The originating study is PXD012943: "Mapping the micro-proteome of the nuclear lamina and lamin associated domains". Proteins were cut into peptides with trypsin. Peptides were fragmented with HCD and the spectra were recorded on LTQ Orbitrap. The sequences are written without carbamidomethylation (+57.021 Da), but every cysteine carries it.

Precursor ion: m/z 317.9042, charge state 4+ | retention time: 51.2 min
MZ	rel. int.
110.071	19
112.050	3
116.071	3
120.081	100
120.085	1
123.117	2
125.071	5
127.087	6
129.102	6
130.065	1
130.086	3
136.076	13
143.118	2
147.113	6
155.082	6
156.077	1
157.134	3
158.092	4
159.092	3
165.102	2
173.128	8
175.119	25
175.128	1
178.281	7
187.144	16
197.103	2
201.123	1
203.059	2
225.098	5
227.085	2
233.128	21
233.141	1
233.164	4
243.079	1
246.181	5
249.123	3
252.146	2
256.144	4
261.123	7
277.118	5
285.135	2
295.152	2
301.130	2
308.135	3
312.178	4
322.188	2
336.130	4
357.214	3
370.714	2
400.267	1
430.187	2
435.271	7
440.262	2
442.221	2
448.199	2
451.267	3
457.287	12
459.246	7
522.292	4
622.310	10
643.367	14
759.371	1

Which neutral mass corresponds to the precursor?
A neutral mass of 1267.588 Da follows from (m/z − 1.00728) × 4.

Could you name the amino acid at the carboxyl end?
Arginine, symbol R.

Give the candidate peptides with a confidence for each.
FFQSHYFHR 99%

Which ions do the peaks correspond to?
m/z 120.081: immonium F
m/z 175.119: y1
m/z 110.071: immonium H
m/z 136.076: immonium Y
m/z 622.310: y4
m/z 459.246: y3
m/z 225.098: internal-SH
m/z 312.178: y2
m/z 158.092: y1-NH3
m/z 197.103: internal-SH-CO
m/z 448.199: internal-HYF
m/z 301.130: internal-HY
m/z 295.152: y2-NH3
m/z 285.135: internal-FH
m/z 442.221: y3-NH3
m/z 759.371: y5

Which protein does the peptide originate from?
General transcription factor IIH subunit 1 (Gtf2h1, Q9DBA9), residues 223 to 231.

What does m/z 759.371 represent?
The signal at m/z 759.371 is annotated y5: the last 5 residues (HYFHR), charge 1+.

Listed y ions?
y1, y2, y3, y4 and y5.